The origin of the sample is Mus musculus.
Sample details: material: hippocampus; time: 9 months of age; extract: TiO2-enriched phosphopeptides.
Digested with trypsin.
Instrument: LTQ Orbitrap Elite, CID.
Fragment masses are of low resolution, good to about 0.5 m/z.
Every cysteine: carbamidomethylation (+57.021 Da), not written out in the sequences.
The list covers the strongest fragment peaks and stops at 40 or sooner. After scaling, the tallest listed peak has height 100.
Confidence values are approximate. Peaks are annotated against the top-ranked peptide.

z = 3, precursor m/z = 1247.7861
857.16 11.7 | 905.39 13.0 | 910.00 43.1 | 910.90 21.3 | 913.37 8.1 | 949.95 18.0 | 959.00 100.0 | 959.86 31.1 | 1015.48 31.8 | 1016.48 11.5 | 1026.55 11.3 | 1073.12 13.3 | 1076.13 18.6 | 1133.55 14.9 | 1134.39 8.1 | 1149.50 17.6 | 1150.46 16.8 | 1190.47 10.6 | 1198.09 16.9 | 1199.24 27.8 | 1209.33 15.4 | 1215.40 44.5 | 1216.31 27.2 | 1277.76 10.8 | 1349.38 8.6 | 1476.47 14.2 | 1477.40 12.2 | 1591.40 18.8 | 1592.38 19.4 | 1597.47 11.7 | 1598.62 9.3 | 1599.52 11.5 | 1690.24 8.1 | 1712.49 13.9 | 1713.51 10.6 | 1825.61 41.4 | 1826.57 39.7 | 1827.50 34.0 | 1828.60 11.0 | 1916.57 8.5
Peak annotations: y13+ = 1476.47; y14+ = 1591.40; y17+ = 1916.57; y17++ = 959.00; y18++ = 1015.48; y19++ = 1073.12; b14+ = 1597.47; b15+ = 1712.49; b15++ = 857.16; b16+ = 1825.61; b16++ = 913.37; b18++ = 1026.55; b19++ = 1076.13; b20++ = 1133.55; y8-H3PO4+ = 905.39; y17-H2O++ = 949.95; y17-H3PO4++ or y16++ = 910.00; precursor-H3PO4+++ = 1215.40; y14+ iso1 = 1592.38; b14+ iso1 = 1598.62; b15+ iso1 = 1713.51; b16+ iso1 = 1826.57
Best hit: FSEM[Oxidation]MDHMGGDEDVDLPEVDGADDDSQDS[Phospho]DDEK
Probability: 25%
Also possible: FSEMM[Oxidation]DHMGGDEDVDLPEVDGADDDSQDS[Phospho]DDEK (confidence 25%); FSEMMDHM[Oxidation]GGDEDVDLPEVDGADDDSQDS[Phospho]DDEK (confidence 25%); FSEMMDHM[Oxidation]GGDEDVDLPEVDGADDDS[Phospho]QDSDDEK (confidence 15%)
These differ only in where the modification sits.
Taxon: Mus musculus
Precursor neutral mass: 3740.336 Da